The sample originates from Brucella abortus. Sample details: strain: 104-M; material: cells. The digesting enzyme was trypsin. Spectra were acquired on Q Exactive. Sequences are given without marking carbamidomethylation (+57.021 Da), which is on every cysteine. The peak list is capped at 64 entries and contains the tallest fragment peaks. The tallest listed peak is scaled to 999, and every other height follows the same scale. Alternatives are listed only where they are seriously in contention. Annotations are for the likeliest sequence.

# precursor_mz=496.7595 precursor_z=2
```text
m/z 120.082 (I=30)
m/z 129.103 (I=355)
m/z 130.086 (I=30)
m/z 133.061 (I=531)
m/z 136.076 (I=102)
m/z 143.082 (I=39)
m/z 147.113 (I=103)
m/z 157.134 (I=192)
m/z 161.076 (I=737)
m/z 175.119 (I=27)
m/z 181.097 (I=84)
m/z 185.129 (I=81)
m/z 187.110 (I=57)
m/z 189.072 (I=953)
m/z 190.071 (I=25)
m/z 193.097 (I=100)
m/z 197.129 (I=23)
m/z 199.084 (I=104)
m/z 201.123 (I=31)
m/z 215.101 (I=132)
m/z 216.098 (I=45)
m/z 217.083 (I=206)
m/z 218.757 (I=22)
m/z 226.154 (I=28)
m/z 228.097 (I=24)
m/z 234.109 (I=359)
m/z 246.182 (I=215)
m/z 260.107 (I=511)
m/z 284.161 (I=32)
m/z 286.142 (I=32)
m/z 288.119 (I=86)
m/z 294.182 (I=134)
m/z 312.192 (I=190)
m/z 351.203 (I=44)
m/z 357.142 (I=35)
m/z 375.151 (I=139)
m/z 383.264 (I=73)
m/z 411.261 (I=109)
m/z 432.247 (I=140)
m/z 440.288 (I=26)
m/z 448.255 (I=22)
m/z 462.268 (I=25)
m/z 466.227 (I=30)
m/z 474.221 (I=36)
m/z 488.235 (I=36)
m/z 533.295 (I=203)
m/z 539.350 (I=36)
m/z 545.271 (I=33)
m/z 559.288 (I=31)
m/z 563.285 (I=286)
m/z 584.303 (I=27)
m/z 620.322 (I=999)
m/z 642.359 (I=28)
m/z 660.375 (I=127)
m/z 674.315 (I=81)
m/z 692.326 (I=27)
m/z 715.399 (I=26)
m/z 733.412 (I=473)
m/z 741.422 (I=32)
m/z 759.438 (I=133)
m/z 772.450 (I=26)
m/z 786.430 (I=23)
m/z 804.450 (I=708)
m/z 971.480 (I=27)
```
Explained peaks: 129.103 is y1-H2O, 130.086 is y1-NH3, 147.113 is y1, 157.134 is internal AL-CO, 161.076 is a2, 185.129 is internal AL, 189.072 is b2, 201.123 is internal LS, 246.182 is y2, 260.107 is b3, 286.142 is internal GEV, 288.119 is internal TGE, 375.151 is internal STGE, 432.247 is y4, 533.295 is y5, 620.322 is y6, 715.399 is y7-H2O, 733.412 is y7, 786.430 is y8-H2O, 804.450 is y8
Proposed peptides:
- GMALSTGEVK - 99%
Mods: none | Chemical formula: C41H73N11O15S | Theoretical neutral mass: 991.5008 Da | Error: +3.6 ppm | Share of listed intensity explained: 62% | Cleavages seen: 7 of 9 | From protein: 3-hydroxydecanoyl-[acyl-carrier-protein] dehydratase (fabA, Q57A93) | Residues: 104-113